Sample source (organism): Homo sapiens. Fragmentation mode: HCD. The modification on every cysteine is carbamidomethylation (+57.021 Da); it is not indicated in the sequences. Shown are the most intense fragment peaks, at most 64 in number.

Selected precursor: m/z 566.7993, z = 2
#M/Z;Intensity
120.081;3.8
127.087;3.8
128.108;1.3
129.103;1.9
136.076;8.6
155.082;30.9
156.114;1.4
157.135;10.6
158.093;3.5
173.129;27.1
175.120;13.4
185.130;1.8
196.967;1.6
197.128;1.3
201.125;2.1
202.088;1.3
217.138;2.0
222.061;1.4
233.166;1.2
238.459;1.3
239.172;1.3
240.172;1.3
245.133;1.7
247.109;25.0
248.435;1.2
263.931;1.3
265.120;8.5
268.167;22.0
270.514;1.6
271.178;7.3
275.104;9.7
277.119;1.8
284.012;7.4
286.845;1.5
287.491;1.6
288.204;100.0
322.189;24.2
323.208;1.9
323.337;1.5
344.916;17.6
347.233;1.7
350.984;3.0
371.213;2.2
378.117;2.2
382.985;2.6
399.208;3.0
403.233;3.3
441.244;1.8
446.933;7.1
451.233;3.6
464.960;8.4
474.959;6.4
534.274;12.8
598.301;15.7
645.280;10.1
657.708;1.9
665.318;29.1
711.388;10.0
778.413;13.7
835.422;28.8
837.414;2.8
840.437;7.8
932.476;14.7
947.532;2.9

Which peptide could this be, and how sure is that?
SLPGLMMDLR (0.99)

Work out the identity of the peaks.
127.087 int PG-CO; 155.082 int PG; 158.093 y1-NH3; 173.129 a2; 175.120 y1; 201.125 b2; 217.138 int LM-CO; 245.133 int LM; 268.167 int LPG; 271.178 y2-NH3; 288.204 y2; 378.117 int MMD; 399.208 int PGLM; 403.233 y3; 534.274 y4; 645.280 int PGLMMD; 665.318 y5; 835.422 y7; 932.476 y8

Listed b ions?
b2.